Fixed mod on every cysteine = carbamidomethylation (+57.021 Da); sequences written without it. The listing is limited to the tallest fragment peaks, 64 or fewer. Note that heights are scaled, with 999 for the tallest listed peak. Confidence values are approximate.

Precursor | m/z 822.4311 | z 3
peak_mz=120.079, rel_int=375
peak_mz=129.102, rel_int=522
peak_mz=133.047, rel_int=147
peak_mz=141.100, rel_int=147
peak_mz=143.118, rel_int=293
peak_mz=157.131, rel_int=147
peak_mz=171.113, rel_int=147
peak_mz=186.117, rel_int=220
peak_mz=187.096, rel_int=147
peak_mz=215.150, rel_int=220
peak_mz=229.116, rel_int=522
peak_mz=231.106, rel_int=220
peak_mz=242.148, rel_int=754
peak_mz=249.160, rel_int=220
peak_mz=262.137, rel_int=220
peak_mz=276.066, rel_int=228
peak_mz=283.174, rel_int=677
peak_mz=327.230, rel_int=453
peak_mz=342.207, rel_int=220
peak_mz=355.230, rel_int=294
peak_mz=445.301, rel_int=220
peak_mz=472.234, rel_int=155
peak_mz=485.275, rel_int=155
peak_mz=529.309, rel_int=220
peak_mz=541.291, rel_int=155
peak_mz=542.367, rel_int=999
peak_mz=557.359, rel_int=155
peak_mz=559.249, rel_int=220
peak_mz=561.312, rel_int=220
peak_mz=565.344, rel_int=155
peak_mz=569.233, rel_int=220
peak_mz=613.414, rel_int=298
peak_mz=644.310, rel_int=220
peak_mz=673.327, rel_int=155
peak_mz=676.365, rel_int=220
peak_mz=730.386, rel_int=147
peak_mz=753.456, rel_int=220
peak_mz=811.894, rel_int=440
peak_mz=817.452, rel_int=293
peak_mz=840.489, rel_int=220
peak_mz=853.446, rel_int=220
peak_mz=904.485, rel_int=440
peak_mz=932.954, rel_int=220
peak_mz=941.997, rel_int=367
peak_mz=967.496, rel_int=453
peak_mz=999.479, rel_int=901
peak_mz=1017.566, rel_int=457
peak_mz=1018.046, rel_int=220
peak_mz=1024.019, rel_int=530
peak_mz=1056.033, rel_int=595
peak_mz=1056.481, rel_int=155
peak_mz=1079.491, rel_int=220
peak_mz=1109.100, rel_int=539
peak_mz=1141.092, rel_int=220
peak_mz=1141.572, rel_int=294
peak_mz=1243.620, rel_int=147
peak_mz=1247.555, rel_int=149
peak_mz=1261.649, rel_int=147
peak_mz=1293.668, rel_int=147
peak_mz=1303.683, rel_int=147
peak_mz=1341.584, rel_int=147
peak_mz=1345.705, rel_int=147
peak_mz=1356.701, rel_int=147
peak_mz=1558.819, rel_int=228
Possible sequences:
1) ALGIIDLFSDKCDLSGM(+15.99)APGKLK | fairly high, 90%
Chemical formula: C108H181N27O34S2 | Backbone bonds with an ion: 9 of 22 | Protein: Serpin domain-containing protein (A0A8C1SV71)
Ion assignments: 542.367 is y5; 817.452 is y8; 904.485 is y9; 1017.566 is y10; 811.894 is y15 2+; 999.479 is y18 2+; 1056.033 is y19 2+; 1141.092 is y21 2+; 242.148 is b3; 355.230 is b4; 129.102 is y1-H2O; 753.456 is y8-CH4SO; 840.489 is y9-CH4SO; 932.954 is y17-H2O 2+; 1024.019 is y19-CH4SO 2+; 157.131 is a2; 283.174 is int. PGK; 120.079 is Imm-F

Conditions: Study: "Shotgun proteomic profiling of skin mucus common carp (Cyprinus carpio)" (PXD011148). Origin (species): Cyprinus carpio. Experimental condition: material: skin mucus; treatment: Ichthyophthirius multifiliis exposure by cohabitation; time: 9 days post-exposure; group: exposed 9 days. The proteins had been digested by trypsin. Recorded on TripleTOF 5600.